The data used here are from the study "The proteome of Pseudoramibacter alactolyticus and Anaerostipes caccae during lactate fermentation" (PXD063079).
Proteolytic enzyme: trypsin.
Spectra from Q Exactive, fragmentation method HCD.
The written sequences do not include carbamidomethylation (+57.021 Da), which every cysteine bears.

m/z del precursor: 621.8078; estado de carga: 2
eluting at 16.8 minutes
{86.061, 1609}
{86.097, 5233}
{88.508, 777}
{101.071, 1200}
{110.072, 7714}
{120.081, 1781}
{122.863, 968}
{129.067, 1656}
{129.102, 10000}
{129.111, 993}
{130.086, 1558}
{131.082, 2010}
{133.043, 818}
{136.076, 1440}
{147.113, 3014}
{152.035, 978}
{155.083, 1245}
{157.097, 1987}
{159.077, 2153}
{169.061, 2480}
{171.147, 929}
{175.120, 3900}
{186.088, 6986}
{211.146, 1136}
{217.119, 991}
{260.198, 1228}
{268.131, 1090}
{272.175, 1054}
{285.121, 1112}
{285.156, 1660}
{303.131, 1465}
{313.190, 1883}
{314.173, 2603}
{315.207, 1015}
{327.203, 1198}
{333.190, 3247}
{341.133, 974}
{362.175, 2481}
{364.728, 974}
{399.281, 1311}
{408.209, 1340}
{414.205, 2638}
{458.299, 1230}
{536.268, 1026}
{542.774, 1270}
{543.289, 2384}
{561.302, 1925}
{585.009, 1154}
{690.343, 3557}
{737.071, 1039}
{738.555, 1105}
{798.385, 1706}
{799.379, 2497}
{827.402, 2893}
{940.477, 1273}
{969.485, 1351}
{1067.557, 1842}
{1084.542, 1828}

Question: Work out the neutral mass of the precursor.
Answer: 1241.601 Da, from (m/z − 1.00728) × 2.

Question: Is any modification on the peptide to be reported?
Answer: No, none to report.

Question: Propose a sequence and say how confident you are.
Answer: SAGSLHEIDGTR
Est. probability: 99%
Alternative assignments: nothing close

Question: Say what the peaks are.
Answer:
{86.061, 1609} [?]
{86.097, 5233} [imm L/I]
{88.508, 777} [?]
{101.071, 1200} [?]
{110.072, 7714} [imm H]
{120.081, 1781} [?]
{122.863, 968} [?]
{129.067, 1656} [?]
{129.102, 10000} [?]
{129.111, 993} [?]
{130.086, 1558} [?]
{131.082, 2010} [a2]
{133.043, 818} [?]
{136.076, 1440} [?]
{147.113, 3014} [?]
{152.035, 978} [?]
{155.083, 1245} [?]
{157.097, 1987} [?]
{159.077, 2153} [b2]
{169.061, 2480} [?]
{171.147, 929} [?]
{175.120, 3900} [y1]
{186.088, 6986} [?]
{211.146, 1136} [?]
{217.119, 991} [?]
{260.198, 1228} [?]
{268.131, 1090} [?]
{272.175, 1054} [?]
{285.121, 1112} [b4-H2O]
{285.156, 1660} [?]
{303.131, 1465} [b4]
{313.190, 1883} [?]
{314.173, 2603} [?]
{315.207, 1015} [?]
{327.203, 1198} [?]
{333.190, 3247} [y3]
{341.133, 974} [?]
{362.175, 2481} [?]
{364.728, 974} [?]
{399.281, 1311} [?]
{408.209, 1340} [?]
{414.205, 2638} [y7^2]
{458.299, 1230} [?]
{536.268, 1026} [?]
{542.774, 1270} [y10^2]
{543.289, 2384} [y5-H2O]
{561.302, 1925} [y5]
{585.009, 1154} [?]
{690.343, 3557} [y6]
{737.071, 1039} [?]
{738.555, 1105} [?]
{798.385, 1706} [?]
{799.379, 2497} [?]
{827.402, 2893} [y7]
{940.477, 1273} [?]
{969.485, 1351} [?]
{1067.557, 1842} [?]
{1084.542, 1828} [y10]

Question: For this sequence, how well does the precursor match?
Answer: Taking 621.8073 as the calculated m/z, the error equals +0.8 ppm.